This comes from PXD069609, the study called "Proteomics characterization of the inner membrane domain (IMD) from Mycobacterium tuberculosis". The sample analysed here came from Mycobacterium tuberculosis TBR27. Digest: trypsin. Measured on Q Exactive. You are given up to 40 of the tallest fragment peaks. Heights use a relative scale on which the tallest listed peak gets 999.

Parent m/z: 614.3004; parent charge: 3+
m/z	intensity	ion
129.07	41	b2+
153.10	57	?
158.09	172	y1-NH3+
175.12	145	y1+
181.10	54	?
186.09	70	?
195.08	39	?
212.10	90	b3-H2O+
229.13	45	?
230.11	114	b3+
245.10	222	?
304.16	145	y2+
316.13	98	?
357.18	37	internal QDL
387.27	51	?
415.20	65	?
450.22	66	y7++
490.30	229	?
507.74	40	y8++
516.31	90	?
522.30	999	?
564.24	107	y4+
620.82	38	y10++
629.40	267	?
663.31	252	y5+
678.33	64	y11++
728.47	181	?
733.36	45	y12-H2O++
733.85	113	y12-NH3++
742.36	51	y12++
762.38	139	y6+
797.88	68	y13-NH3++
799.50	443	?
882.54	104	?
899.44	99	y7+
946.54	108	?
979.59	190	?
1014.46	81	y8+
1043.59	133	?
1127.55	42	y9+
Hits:
  GATQQDLLDHVVMEER (confident, 99%)
PTMs: none
Formula: C76H125N23O28S
Calculated monoisotopic mass: 1839.8785 Da
Intensity explained: 36%
Backbone bonds with an ion: 13 of 15
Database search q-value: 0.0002
Protein match: Esterase/beta-lactamase LipL (lipL, P71778)
Organism: Mycobacterium tuberculosis
Order not shown by the fragments: G1-A2, M13-E14